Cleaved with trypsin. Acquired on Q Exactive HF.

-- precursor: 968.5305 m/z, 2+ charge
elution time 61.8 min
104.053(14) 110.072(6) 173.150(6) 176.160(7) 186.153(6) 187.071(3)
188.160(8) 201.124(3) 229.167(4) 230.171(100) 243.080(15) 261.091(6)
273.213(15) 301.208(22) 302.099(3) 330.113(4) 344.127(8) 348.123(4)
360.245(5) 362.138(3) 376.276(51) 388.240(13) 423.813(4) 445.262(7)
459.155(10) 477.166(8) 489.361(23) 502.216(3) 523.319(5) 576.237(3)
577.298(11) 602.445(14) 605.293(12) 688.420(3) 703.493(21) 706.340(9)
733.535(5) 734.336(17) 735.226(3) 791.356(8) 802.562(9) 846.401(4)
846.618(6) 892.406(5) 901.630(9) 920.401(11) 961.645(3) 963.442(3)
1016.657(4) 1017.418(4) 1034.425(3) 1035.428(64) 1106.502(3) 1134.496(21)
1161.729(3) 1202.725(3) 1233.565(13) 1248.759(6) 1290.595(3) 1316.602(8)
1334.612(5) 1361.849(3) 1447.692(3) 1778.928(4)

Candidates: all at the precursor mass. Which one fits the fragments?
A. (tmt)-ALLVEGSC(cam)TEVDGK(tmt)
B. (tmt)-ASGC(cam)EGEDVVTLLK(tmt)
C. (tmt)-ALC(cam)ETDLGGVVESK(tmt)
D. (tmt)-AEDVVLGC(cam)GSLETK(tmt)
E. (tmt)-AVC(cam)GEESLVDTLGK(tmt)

(tmt)-ASGC(cam)EGEDVVTLLK(tmt), labeled B. How many b and y ions match? 2 for A, 20 for B, 2 for C, 2 for D and 2 for E.

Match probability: 99%
Peaks accounted for:
internal EG	187.07
internal VT	201.12
cleaved tag	230.17
a1	273.21
b1	301.21
internal GED	302.10
a2	360.25
y1	376.28
b2	388.24
b3	445.26
y2	489.36
a4	577.30
y3	602.45
b4	605.29
y4	703.49
a5	706.34
b5	734.34
b6	791.36
y5	802.56
a7	892.41
y6	901.63
b7	920.40
y7	1016.66
b8-H2O	1017.42
b8	1035.43
a9	1106.50
b9	1134.50
y9	1202.73
b10	1233.57
b11-H2O	1316.60
b11	1334.61
b12	1447.69